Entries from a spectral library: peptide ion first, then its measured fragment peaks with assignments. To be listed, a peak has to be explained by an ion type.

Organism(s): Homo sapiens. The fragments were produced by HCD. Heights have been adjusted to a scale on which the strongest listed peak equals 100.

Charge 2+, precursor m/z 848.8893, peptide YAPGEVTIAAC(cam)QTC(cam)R
m_z: 101.071; i: 2.9; label: Q immonium
m_z: 136.075; i: 14.7; label: Y immonium
m_z: 155.081; i: 13.9; label: int. PG
m_z: 173.128; i: 6.3; label: int. VT-CO
m_z: 175.118; i: 9.9; label: y1
m_z: 201.122; i: 3.9; label: int. VT
m_z: 207.112; i: 16.6; label: a2
m_z: 235.106; i: 3.1; label: b2
m_z: 284.123; i: 67.2; label: int. PGE
m_z: 286.138; i: 2.6; label: int. GEV
m_z: 335.150; i: 3.2; label: y2
m_z: 355.159; i: 3.2; label: int. APGE
m_z: 383.191; i: 42.6; label: int. PGEV
m_z: 436.196; i: 2.7; label: y3
m_z: 484.237; i: 11.4; label: int. PGEVT
m_z: 564.254; i: 6.1; label: y4
m_z: 597.324; i: 7.9; label: int. PGEVTI
m_z: 617.288; i: 2.8; label: b6
m_z: 718.347; i: 5.6; label: b7
m_z: 722.835; i: 8.5; label: y13-H2O²⁺
m_z: 724.285; i: 16.8; label: y5
m_z: 731.840; i: 100.0; label: y13²⁺
m_z: 767.354; i: 3.3; label: y14²⁺
m_z: 795.321; i: 45.5; label: y6
m_z: 866.358; i: 92.4; label: y7
m_z: 979.444; i: 36.9; label: y8
m_z: 1080.491; i: 87.7; label: y9
m_z: 1179.562; i: 31.1; label: y10
m_z: 1308.580; i: 9.2; label: y11
m_z: 1365.614; i: 15.0; label: y12
m_z: 1462.669; i: 19.0; label: y13
P(correct): 0.99

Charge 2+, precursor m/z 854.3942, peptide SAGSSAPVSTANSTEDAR
m_z: 131.080; i: 1.9; label: a2
m_z: 159.076; i: 5.6; label: b2
m_z: 169.133; i: 3.8; label: int. PV-CO
m_z: 175.119; i: 1.3; label: y1
m_z: 197.128; i: 1.5; label: int. PV
m_z: 216.097; i: 4.1; label: b3
m_z: 246.156; i: 9.5; label: y2
m_z: 284.158; i: 1.7; label: int. PVS
m_z: 285.117; i: 5.4; label: b4-H2O
m_z: 287.132; i: 1.3; label: int. TAN
m_z: 303.130; i: 4.4; label: b4
m_z: 361.181; i: 1.6; label: y3
m_z: 372.149; i: 4.3; label: b5-H2O
m_z: 374.168; i: 1.2; label: int. STAN
m_z: 433.203; i: 1.3; label: a6
m_z: 443.187; i: 16.6; label: b6-H2O
m_z: 461.195; i: 6.3; label: b6
m_z: 591.269; i: 1.2; label: y5
m_z: 624.294; i: 19.3; label: y12²⁺
m_z: 659.813; i: 5.8; label: y13²⁺
m_z: 678.302; i: 3.9; label: y6
m_z: 792.349; i: 6.6; label: y7
m_z: 863.379; i: 5.2; label: y8
m_z: 964.429; i: 11.4; label: y9
m_z: 1051.465; i: 23.9; label: y10
m_z: 1150.521; i: 6.6; label: y11
m_z: 1229.567; i: 1.7; label: y12-H2O
m_z: 1230.550; i: 2.2; label: y12-NH3
m_z: 1247.582; i: 100.0; label: y12
m_z: 1318.618; i: 7.5; label: y13
m_z: 1405.634; i: 6.2; label: y14
P(correct): 0.99

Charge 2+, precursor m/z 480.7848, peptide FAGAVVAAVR
m_z: 101.071; i: 2.1; label: int. AG-CO
m_z: 112.087; i: 1.4; label: R-NH3 immonium
m_z: 120.081; i: 100.0; label: F immonium
m_z: 129.066; i: 2.0; label: int. AG
m_z: 143.118; i: 2.8; label: int. AV-CO
m_z: 158.092; i: 3.2; label: y1-NH3
m_z: 171.113; i: 3.7; label: int. AV
m_z: 175.119; i: 15.7; label: y1
m_z: 191.118; i: 36.9; label: a2
m_z: 200.103; i: 4.6; label: int. AGA
m_z: 219.113; i: 18.0; label: b2
m_z: 228.134; i: 5.6; label: int. GAV
m_z: 242.150; i: 3.7; label: int. VAA
m_z: 257.161; i: 4.6; label: y2-NH3
m_z: 270.181; i: 1.9; label: int. AVV
m_z: 274.187; i: 1.7; label: y2
m_z: 276.134; i: 19.7; label: b3
m_z: 299.171; i: 4.4; label: int. AGAV
m_z: 319.176; i: 5.0; label: a4
m_z: 327.202; i: 2.0; label: int. GAVV
m_z: 328.197; i: 3.4; label: y3-NH3
m_z: 341.218; i: 2.7; label: int. AVVA
m_z: 345.225; i: 3.5; label: y3
m_z: 347.171; i: 5.3; label: b4
m_z: 399.235; i: 2.6; label: y4-NH3
m_z: 416.261; i: 14.5; label: y4
m_z: 498.303; i: 1.5; label: y5-NH3
m_z: 515.330; i: 27.2; label: y5
m_z: 614.398; i: 20.6; label: y6
m_z: 685.435; i: 5.4; label: y7
m_z: 742.457; i: 48.9; label: y8
m_z: 813.494; i: 14.5; label: y9
P(correct): 0.99

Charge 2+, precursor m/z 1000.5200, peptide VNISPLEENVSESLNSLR
m_z: 175.119; i: 10.2; label: y1
m_z: 183.149; i: 17.4; label: int. PL-CO
m_z: 186.123; i: 6.3; label: a2
m_z: 197.091; i: 8.9; label: b2-NH3
m_z: 201.123; i: 14.0; label: int. IS
m_z: 211.144; i: 13.7; label: int. PL
m_z: 214.118; i: 83.9; label: b2
m_z: 228.134; i: 8.5; label: int. NI
m_z: 244.092; i: 7.0; label: int. EN
m_z: 297.156; i: 6.8; label: int. NIS-H2O
m_z: 298.175; i: 6.5; label: int. ISP
m_z: 315.165; i: 12.0; label: int. NIS
m_z: 327.202; i: 32.3; label: b3
m_z: 340.187; i: 16.5; label: int. PLE
m_z: 343.161; i: 6.7; label: int. ENV
m_z: 375.237; i: 7.6; label: y3
m_z: 396.223; i: 12.3; label: b4-H2O
m_z: 397.207; i: 12.8; label: b4-NH3
m_z: 414.233; i: 21.9; label: b4
m_z: 427.219; i: 6.7; label: int. SPLE
m_z: 469.227; i: 11.0; label: int. PLEE
m_z: 489.275; i: 13.5; label: y4
m_z: 583.269; i: 9.1; label: int. PLEEN
m_z: 682.337; i: 9.3; label: int. PLEENV
m_z: 689.394; i: 26.5; label: y6
m_z: 784.896; i: 8.1; label: y14-H2O²⁺
m_z: 785.388; i: 8.0; label: y14-NH3²⁺
m_z: 793.903; i: 61.0; label: y14²⁺
m_z: 818.437; i: 18.9; label: y7
m_z: 837.420; i: 20.0; label: y15²⁺
m_z: 905.466; i: 78.8; label: y8
m_z: 1004.536; i: 23.2; label: y9
m_z: 1118.578; i: 39.1; label: y10
m_z: 1247.618; i: 43.6; label: y11
m_z: 1376.662; i: 34.4; label: y12
m_z: 1489.742; i: 9.6; label: y13
m_z: 1569.783; i: 6.6; label: y14-NH3
m_z: 1586.798; i: 100.0; label: y14
m_z: 1673.829; i: 25.9; label: y15
P(correct): 0.99